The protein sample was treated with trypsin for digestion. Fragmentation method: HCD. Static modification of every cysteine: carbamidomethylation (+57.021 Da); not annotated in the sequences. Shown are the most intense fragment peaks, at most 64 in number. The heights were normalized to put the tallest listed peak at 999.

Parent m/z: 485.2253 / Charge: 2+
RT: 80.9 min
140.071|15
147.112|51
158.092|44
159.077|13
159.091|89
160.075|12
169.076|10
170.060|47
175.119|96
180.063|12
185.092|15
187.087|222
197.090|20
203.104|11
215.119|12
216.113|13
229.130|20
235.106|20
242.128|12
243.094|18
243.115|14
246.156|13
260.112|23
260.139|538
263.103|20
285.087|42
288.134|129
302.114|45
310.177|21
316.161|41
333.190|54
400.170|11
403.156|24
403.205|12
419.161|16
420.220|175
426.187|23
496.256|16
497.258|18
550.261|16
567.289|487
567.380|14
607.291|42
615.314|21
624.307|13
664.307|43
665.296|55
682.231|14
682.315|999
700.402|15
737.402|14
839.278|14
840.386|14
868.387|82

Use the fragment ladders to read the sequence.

The precursor is at m/z 485.2253, its charge is 2+, and its neutral mass is 968.436 Da.

From the C-terminus, the y series, with water plus one proton (19.018) as its origin:
y1 175.119: +156.101 = R
y2 246.156: +71.037 = A
y3 333.190: +87.034 = S
y4 420.220: +87.030 = S
y5 567.289: +147.069 = F
y6 682.315: +115.026 = D
y7 868.387: +186.072 = W
Last y ion to whole peptide (MH+): 101.06 = T

The peptide assignment is TWDFSSAR, for which the calculated mass is 968.435 Da.

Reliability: 0.99
Ions assigned: 175.119 = y1 | 246.156 = y2 | 333.190 = y3 | 420.220 = y4 | 567.289 = y5 | 682.315 = y6 | 868.387 = y7 | 288.134 = b2 | 158.092 = y1-NH3 | 229.130 = y2-NH3 | 316.161 = y3-NH3 | 550.261 = y5-NH3 | 664.307 = y6-H2O | 426.187 = y7-NH3^2+ | 260.139 = a2 | 159.077 = internal-SA | 235.106 = internal-FS | 263.103 = internal-DF | 302.114 = internal-WD | 159.091 = imm W